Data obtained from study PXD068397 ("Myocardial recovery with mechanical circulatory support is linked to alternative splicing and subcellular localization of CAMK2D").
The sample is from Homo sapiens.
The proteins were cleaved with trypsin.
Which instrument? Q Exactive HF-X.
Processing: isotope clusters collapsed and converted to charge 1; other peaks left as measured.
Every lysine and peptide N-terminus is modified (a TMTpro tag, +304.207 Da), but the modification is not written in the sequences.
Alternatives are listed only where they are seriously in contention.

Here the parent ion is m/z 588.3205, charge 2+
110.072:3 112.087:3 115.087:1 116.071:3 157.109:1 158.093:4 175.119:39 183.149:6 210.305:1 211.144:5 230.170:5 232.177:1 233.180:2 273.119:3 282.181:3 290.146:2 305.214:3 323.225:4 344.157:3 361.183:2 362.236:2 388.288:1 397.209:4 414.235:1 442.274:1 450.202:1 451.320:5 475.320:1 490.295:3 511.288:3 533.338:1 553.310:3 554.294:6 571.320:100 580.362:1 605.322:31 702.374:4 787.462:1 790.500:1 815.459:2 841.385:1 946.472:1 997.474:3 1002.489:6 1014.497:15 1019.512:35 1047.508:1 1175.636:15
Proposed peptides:
#1 GQDPLADR 99%
Modified residues: only the fixed ones | Monoisotopic mass: 1174.6267 Da | Precursor mass error: -0.2 ppm | Bond coverage: 7 of 7 | Protein match: Major vault protein (MVP, Q14764) | Observed mass: 1174.626 Da | Order not shown by the fragments: none
Peak labels:
* 571.320 = y5
* 175.119 = y1
* 605.322 = b3
* 1175.636 = precursor
* 554.294 = y5-NH3
* 183.149 = int. PL-CO
* 211.144 = int. PL
* 158.093 = y1-NH3
* 702.374 = b4
* 397.209 = int. DPLA
* 282.181 = int. PLA
* 305.214 = whole tag
* 490.295 = b2
* 553.310 = y5-H2O
* 344.157 = y3-NH3
* 273.119 = y2-NH3
* 112.087 = immonium R-NH3
* 815.459 = b5
* 362.236 = b1
* 361.183 = y3
* 290.146 = y2
* 787.462 = a5
* 157.109 = y1-H2O